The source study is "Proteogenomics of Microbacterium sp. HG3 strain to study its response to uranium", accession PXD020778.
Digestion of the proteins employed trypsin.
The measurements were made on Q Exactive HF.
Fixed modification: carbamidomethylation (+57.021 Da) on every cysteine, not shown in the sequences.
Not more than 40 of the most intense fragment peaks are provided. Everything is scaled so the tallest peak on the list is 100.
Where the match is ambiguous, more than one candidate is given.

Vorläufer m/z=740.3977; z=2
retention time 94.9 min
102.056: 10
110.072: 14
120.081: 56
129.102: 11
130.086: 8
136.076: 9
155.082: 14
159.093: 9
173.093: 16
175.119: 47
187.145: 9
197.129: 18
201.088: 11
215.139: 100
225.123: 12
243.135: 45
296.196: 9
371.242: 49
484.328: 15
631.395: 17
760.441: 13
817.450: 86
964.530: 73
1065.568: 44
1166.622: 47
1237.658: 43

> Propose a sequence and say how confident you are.
#1 ELATTFGEFLPVR (0.99)

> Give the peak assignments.
y1 175.119; y3 371.242; y4 484.328; y5 631.395; y6 760.441; y7 817.450; y8 964.530; y9 1065.568; y10 1166.622; y11 1237.658; b2 243.135; b2-H2O 225.123; a1 102.056; a2 215.139; int AT-H2O 155.082; int AT 173.093; int PV 197.129; immonium F 120.081

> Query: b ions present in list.
b2.

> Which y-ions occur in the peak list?
y1, y3, y4, y5, y6, y7, y8, y9, y10 and y11.